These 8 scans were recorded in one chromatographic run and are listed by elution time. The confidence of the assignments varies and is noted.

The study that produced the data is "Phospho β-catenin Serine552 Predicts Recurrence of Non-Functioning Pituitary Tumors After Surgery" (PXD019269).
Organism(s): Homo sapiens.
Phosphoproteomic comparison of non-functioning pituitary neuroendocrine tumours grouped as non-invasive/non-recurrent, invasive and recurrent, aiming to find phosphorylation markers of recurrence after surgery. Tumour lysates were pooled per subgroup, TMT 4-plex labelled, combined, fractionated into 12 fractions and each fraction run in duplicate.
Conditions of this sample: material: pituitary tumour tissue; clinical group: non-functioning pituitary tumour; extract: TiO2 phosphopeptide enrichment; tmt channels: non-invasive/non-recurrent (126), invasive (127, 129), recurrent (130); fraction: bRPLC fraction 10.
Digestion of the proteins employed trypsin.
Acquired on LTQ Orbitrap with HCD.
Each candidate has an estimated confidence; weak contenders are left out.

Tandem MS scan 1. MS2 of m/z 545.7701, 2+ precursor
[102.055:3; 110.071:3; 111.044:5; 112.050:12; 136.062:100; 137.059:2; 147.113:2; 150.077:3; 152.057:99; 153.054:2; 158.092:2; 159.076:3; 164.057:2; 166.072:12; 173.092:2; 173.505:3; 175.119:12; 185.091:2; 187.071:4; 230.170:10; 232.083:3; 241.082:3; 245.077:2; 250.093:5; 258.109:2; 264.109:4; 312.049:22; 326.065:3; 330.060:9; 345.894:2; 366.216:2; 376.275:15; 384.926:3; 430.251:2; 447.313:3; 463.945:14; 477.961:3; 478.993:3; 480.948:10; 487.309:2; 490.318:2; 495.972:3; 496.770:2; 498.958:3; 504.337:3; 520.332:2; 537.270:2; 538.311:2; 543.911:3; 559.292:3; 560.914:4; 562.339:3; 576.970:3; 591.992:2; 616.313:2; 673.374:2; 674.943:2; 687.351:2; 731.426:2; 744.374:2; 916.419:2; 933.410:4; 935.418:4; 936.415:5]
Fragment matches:
175.119  y1+ +R
616.313  b4+
687.351  b5+ +A
744.374  b6+ +G
916.419  b8+ +GD
158.092  y1-NH3+
102.055  immonium E
230.170  whole tag
Candidates: {"[TMT6plex]-GEEAAGGDR": "90%"}
Calculated monoisotopic mass: 1089.5254 Da
Error: +0.3 ppm
Bond coverage: 4 of 8
Observed mass: 1089.526 Da

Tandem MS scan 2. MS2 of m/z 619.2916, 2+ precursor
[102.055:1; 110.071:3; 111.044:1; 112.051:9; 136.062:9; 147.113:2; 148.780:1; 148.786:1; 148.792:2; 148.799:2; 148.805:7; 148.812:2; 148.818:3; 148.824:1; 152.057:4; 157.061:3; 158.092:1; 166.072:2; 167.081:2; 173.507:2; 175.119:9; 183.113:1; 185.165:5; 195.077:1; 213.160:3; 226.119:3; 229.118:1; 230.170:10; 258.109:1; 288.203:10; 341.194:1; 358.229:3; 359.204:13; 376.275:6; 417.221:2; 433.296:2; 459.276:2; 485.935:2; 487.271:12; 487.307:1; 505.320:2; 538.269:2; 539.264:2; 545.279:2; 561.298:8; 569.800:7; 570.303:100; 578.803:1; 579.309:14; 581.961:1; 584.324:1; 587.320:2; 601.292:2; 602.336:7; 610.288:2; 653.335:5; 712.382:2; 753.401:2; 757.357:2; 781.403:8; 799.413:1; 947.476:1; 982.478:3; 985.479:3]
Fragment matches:
175.119  y1+ +R
359.204  y3+ +PS
358.229  b1+ +[TMT6plex]-Q
487.271  b2+ +E
584.324  b3+ +P
712.382  b4+ +Q
158.092  y1-NH3+
341.194  y3-H2O+
653.335  y6-H3PO4+
781.403  b5-H3PO4+
459.276  a2+
570.303  prec-H3PO4++
610.288  prec-H2O++
226.119  internal PQ
102.055  immonium E
230.170  whole tag
Candidates: {"[TMT6plex]-QEPQS[Phospho]PSR": "98%"}
Calculated monoisotopic mass: 1236.5703 Da
Error: -1.3 ppm
Bond coverage: 6 of 7
Observed mass: 1236.569 Da

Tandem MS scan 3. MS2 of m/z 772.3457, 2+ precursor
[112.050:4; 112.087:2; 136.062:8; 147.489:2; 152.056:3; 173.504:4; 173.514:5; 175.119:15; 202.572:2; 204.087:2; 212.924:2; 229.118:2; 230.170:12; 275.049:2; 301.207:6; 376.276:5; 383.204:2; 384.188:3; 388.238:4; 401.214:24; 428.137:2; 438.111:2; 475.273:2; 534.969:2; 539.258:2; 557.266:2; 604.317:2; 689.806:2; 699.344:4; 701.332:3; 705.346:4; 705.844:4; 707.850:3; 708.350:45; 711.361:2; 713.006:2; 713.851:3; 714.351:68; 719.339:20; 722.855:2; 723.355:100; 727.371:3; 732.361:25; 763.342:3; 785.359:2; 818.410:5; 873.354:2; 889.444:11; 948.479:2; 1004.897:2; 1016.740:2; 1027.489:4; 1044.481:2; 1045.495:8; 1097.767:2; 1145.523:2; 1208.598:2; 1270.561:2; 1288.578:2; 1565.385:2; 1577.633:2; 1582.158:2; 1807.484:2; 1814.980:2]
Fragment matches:
175.119  y1+ +R
401.214  y3+ +PE
301.207  b1+ +[TMT6plex]-A
388.238  b2+ +S
475.273  b3+ +S
604.317  b4+ +E
719.339  b5+ +D
818.410  b6+ +V
889.444  b7+ +A
383.204  y3-H2O+
384.188  y3-NH3+
557.266  y5-H3PO4+
727.371  y7-H3PO4+
701.332  b5-H2O+
1045.495  b9-H3PO4+
723.355  prec-H3PO4++
763.342  prec-H2O++
112.087  immonium R-NH3
230.170  whole tag
Candidates: {"[TMT6plex]-ASSEDVASS[Phospho]PER": "90%", "[TMT6plex]-ASSEDVAS[Phospho]SPER": "5%"}
Calculated monoisotopic mass: 1542.6766 Da
Error: +0.2 ppm
Bond coverage: 9 of 11
Observed mass: 1542.677 Da

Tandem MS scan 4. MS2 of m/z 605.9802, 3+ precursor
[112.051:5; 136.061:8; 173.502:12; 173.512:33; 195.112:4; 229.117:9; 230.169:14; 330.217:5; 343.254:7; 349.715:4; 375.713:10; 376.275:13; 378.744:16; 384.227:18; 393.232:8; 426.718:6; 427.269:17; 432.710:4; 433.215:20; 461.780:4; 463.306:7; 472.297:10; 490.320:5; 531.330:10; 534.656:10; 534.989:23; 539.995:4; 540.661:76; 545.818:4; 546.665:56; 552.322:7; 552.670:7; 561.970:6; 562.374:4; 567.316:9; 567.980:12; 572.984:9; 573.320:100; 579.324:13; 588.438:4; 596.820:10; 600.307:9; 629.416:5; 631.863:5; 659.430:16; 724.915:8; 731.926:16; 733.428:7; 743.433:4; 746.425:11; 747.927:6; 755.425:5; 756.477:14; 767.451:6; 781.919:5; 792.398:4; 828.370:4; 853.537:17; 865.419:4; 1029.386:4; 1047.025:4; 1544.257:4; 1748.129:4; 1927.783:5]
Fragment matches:
376.275  y1+ +K[TMT6plex]
463.306  y2+ +S
562.374  y3+ +V
659.430  y4+ +P
330.217  y4++
756.477  y5+ +P
378.744  y5++
853.537  y6+ +P
427.269  y6++
461.780  y7-H3PO4++
349.715  b4-H3PO4++
865.419  b5-H3PO4+
433.215  b5-H3PO4++
573.320  prec-H3PO4+++
600.307  prec-NH3+++
230.169  whole tag
Candidates: {"[TMT6plex]-S[Phospho]RSRS[Phospho]PPPVSK[TMT6plex]": "85%", "[TMT6plex]-SRS[Phospho]RS[Phospho]PPPVSK[TMT6plex]": "10%"}
Calculated monoisotopic mass: 1814.9211 Da
Error: -1.3 ppm
Bond coverage: 6 of 10
Observed mass: 1814.919 Da

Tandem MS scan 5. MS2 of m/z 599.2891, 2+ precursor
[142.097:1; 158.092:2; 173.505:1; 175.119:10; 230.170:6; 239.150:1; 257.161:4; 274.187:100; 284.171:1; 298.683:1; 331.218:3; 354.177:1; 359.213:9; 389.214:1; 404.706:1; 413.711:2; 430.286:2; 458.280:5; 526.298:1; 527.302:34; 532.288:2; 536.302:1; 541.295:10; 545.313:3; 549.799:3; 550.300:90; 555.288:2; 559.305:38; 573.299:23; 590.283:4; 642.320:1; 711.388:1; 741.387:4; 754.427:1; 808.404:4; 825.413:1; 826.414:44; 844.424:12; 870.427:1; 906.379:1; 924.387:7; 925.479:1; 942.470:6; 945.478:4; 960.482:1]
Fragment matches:
175.119  y1+ +R
274.187  y2+ +V
389.214  y3+ +D
573.299  y5+ +PS
359.213  b1+ +[TMT6plex]-E
458.280  b2+ +V
924.387  b6+
158.092  y1-NH3+
257.161  y2-NH3+
555.288  y5-H2O+
642.320  y6-H3PO4+
741.387  y7-H3PO4+
527.302  b3-H3PO4+
711.388  b5-H3PO4+
826.414  b6-H3PO4+
906.379  b6-H2O+
925.479  b7-H3PO4+
331.218  a1+
430.286  a2+
550.300  prec-H3PO4++
590.283  prec-H2O++
230.170  whole tag
Candidates: {"[TMT6plex]-EVS[Phospho]PSDVR": "98%"}
Calculated monoisotopic mass: 1196.5641 Da
Error: -0.4 ppm
Bond coverage: 6 of 7
Observed mass: 1196.564 Da

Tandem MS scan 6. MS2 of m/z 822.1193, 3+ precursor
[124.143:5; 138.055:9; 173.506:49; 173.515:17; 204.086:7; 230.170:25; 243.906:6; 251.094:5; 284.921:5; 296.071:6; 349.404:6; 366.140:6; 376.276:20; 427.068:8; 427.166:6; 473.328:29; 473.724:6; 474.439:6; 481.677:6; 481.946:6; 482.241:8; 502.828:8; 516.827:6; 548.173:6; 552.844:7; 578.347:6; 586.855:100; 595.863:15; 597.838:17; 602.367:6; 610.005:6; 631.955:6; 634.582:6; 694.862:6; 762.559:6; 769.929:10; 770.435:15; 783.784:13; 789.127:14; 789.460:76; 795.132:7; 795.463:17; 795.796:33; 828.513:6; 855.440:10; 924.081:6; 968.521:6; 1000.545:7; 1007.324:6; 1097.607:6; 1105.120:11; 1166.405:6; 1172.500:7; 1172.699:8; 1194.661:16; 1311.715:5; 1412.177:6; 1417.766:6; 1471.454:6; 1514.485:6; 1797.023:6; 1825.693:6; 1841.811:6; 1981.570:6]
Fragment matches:
376.276  y1+ +K[TMT6plex]
473.328  y2+ +P
828.513  y5+ +LQN
1097.607  y8+ +PGD
1194.661  y9+ +P
597.838  y9++
516.827  b6++
1172.699  b8-H3PO4+
586.855  b8-H3PO4++
769.929  b12-H3PO4++
789.460  prec-H3PO4+++
230.170  whole tag
770.435  b12-H3PO4++ isotope
Candidates: {"[TMT6plex]-SISASK[TMT6plex]AS[Phospho]PPGDLQNPK[TMT6plex]": "80%"}
Observed mass: 2463.336 Da

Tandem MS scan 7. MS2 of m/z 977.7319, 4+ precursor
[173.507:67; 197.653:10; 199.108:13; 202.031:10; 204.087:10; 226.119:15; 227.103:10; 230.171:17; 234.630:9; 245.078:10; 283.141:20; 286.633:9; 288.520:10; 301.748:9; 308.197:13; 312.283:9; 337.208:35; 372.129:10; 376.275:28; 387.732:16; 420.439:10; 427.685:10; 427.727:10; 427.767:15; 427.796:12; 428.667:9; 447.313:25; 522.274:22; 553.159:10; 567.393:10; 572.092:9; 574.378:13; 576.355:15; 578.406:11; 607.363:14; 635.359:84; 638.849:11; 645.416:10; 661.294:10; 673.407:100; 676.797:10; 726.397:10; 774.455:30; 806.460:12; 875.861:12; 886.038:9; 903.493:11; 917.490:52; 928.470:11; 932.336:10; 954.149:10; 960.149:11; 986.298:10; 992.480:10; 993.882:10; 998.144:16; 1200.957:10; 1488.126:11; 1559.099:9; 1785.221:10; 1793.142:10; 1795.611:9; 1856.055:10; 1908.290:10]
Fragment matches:
376.275  y1+ +K[TMT6plex]
447.313  y2+ +A
576.355  y3+ +E
673.407  y4+ +P
337.208  y4++
774.455  y5+ +T
387.732  y5++
903.493  y6+ +E
522.274  b2+ +[TMT6plex]-EY
635.359  b3+ +I
917.490  b6+ +PGQ
607.363  a3+
199.108  internal PT
226.119  internal QP
227.103  internal EP
283.141  internal PGQ
308.197  internal PPL
230.171  whole tag
Candidates: {"[TMT6plex]-EYIPGQPPLSQSSDSS[Phospho]PTRNSEPAGLETPEAK[TMT6plex]": "35%", "[TMT6plex]-EYIPGQPPLS[Phospho]QSSDSSPTRNSEPAGLETPEAK[TMT6plex]": "10%", "[TMT6plex]-EYIPGQPPLSQSSDSSPTRNS[Phospho]EPAGLETPEAK[TMT6plex]": "10%", "[TMT6plex]-EYIPGQPPLSQSS[Phospho]DSSPTRNSEPAGLETPEAK[TMT6plex]": "10%"}
Observed mass: 3906.898 Da

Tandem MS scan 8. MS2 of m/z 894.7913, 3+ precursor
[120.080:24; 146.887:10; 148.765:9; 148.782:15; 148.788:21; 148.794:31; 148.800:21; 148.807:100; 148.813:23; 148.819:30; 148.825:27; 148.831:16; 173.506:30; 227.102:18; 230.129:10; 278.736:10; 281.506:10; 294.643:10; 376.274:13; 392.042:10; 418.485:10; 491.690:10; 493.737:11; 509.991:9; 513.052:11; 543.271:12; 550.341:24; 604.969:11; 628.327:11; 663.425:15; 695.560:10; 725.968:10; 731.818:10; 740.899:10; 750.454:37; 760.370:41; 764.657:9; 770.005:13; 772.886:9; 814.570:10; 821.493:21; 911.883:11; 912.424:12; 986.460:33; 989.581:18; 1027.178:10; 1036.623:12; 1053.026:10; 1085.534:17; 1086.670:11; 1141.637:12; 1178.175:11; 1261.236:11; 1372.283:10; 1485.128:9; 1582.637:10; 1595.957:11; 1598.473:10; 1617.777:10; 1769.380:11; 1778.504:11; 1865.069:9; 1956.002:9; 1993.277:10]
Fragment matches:
376.274  y1+ +K[TMT6plex]
550.341  y3+ +SS
663.425  y4+ +L
750.454  y5+ +S
821.493  y6+ +A
989.581  y8+ +PA
760.370  b6+
986.460  b8+ +PE
1085.534  b9+ +V
Candidates: {"[TMT6plex]-AEGDGTPEVLGVATS[Phospho]PAASLSSK[TMT6plex]": "80%", "[TMT6plex]-AEGDGTPEVLGVAT[Phospho]SPAASLSSK[TMT6plex]": "10%"}
Observed mass: 2681.352 Da